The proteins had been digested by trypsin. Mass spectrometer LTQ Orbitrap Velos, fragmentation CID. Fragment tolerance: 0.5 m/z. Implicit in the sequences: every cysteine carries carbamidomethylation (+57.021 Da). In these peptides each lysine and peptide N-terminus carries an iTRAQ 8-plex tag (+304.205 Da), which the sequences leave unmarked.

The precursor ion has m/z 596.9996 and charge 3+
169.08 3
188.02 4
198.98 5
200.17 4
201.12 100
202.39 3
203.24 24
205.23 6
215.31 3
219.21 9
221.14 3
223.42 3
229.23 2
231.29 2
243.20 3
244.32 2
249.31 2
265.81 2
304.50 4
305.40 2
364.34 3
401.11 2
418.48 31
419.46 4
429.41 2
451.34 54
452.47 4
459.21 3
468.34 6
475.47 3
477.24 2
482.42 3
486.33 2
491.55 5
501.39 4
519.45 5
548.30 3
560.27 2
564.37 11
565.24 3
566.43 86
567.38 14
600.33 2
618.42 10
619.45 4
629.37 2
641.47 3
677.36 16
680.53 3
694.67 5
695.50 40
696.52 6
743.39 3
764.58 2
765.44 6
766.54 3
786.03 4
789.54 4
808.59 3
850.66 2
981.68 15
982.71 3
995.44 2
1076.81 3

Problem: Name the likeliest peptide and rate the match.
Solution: LTVM(+15.99)TDLEDK (99%)

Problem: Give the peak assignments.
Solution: 451.34 = y1; 566.43 = y2; 695.50 = y3; 808.59 = y4; 418.48 = b1; 519.45 = b2; 618.42 = b3; 765.44 = b4; 981.68 = b6; 501.39 = b2-H2O; 677.36 = y3-H2O or y9-H2O(2+); 419.46 = b1+i; 452.47 = y1+i; 567.38 = y2+i; 619.45 = b3+i; 696.52 = y3+i; 766.54 = b4+i; 982.71 = b6+i

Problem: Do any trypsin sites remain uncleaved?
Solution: Missed cleavages: none.

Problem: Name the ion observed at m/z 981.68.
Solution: That's b6 at m/z 981.68, in other words the first 6 residues (LTVMTD), charge 1+.